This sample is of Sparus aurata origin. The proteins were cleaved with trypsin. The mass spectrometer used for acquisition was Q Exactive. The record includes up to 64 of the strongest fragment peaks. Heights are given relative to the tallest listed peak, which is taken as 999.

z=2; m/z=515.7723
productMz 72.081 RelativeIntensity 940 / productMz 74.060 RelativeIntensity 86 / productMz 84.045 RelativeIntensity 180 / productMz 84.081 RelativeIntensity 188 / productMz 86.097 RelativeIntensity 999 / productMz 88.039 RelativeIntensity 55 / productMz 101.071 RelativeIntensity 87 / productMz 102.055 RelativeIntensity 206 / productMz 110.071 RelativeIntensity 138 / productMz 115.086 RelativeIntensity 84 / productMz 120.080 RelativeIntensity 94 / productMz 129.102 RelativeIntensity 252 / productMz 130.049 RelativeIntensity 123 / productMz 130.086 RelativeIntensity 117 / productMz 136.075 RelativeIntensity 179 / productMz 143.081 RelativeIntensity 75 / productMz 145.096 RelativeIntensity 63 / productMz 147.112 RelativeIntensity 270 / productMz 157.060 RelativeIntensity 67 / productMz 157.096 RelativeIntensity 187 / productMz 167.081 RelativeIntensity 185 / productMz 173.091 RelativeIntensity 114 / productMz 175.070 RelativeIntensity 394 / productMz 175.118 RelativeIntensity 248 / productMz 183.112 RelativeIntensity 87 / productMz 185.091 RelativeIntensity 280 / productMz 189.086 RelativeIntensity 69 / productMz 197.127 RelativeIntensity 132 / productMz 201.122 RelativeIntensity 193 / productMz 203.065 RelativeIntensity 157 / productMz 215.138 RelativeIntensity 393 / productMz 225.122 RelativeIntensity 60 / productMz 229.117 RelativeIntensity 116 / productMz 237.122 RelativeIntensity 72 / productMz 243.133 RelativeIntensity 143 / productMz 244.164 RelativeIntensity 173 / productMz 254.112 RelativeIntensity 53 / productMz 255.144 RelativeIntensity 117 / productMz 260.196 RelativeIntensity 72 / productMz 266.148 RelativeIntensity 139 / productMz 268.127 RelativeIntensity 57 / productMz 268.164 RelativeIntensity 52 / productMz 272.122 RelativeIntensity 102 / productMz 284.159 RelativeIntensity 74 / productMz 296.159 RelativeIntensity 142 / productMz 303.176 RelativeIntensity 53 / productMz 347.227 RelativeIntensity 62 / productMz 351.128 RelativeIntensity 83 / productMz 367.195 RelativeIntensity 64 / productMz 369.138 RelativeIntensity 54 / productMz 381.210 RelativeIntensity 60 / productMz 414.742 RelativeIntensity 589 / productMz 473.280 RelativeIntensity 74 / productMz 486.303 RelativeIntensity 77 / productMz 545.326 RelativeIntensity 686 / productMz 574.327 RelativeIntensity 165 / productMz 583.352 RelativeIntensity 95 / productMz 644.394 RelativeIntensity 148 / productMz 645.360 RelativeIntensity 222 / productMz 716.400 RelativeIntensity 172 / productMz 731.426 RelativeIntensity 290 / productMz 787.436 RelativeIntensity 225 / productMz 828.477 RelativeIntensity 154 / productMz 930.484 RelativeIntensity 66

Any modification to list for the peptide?
No.

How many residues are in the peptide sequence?
Number of residues: 10.

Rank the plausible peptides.
DSPSVPTSIK
Match probability: 99%

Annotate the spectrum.
- y1, 147.112
- y2, 260.196
- y3, 347.227
- y5, 545.326
- y6, 644.394
- y7, 731.426
- y8, 828.477
- y8++, 414.742
- b2, 203.065
- y1-H2O, 129.102
- y1-NH3, 130.086
- b4-H2O, 369.138
- a1, 88.039
- a2, 175.070
- a3, 272.122
- internal-SP-CO, 157.096
- internal-SP-H2O, 167.081
- internal-SI-H2O, 183.112
- internal-SP, 185.091
- internal-TS, 189.086
- internal-VP, 197.127
- internal-SI, 201.122
- internal-PSV-H2O, 266.148
- internal-PSV, 284.159
- internal-PSVP, 381.210
- imm. V, 72.081
- imm. T, 74.060
- imm. K-NH3, 84.081
- imm. L/I, 86.097

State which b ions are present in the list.
b2.